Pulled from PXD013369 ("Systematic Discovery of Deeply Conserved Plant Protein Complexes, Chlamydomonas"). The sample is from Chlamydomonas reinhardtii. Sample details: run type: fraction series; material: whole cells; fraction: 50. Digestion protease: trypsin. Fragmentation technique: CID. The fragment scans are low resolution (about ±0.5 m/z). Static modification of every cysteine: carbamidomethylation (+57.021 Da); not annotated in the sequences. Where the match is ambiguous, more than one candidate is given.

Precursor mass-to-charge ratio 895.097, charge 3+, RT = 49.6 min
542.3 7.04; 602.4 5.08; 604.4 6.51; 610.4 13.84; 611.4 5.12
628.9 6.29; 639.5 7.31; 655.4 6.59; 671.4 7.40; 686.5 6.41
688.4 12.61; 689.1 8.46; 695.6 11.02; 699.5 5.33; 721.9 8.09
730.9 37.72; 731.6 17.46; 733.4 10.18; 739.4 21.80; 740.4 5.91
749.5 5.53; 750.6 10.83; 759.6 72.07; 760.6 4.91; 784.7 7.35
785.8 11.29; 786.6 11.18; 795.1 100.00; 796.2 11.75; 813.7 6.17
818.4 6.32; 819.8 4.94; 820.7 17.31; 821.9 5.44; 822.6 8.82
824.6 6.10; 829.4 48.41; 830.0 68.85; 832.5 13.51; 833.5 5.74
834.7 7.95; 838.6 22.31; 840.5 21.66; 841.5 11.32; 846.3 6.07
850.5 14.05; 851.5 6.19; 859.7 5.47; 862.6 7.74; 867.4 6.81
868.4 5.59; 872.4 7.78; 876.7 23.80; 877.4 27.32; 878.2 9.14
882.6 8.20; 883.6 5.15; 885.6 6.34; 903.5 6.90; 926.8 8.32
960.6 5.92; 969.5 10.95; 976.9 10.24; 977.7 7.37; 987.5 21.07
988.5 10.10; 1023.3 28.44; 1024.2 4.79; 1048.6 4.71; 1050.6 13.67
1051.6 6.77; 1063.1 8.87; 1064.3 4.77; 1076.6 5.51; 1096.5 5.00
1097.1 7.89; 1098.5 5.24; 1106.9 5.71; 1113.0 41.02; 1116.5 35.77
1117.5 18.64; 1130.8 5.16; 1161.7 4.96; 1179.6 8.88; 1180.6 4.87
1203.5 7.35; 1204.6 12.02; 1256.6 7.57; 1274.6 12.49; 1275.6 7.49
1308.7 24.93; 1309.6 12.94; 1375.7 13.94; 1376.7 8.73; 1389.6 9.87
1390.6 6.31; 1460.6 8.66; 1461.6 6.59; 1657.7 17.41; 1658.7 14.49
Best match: LLAGHFPEGEDAAPVEFAVEYEHR
Confidence in the match: 90%
Molecular formula: C122H175N31O38
Share of listed intensity explained: 27%
Cleavages seen: 10 of 23
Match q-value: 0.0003
From protein: THUMP domain-containing protein (CHLRE_14g629550v5, A0A2K3CYK3)
Position in protein: 255-278
Protein's organism: Chlamydomonas reinhardtii
Observed mass: 2682.269 Da
Order not shown by the fragments: L1-H5, P7-D11, P14-V15, Y21-R24
Interpreted peaks:
- 604.4: y4+
- 733.4: y5+
- 832.5: y6+
- 903.5: y7+
- 1050.6: y8+
- 1179.6: y9+
- 1375.7: y11+
- 688.4: y11++
- 759.6: y13++
- 1023.3: y18++
- 1096.5: y19++
- 731.6: y19+++
- 639.5: b6+
- 1308.7: b13+
- 926.8: b18++
- 750.6: y13-H2O++
- 610.4: b12-H2O++
- 1113.0: b21-H2O++
- 833.5: y6+ 13C
- 1180.6: y9+ 13C
- 1309.6: b13+ 13C
- 1376.7: y11+ 13C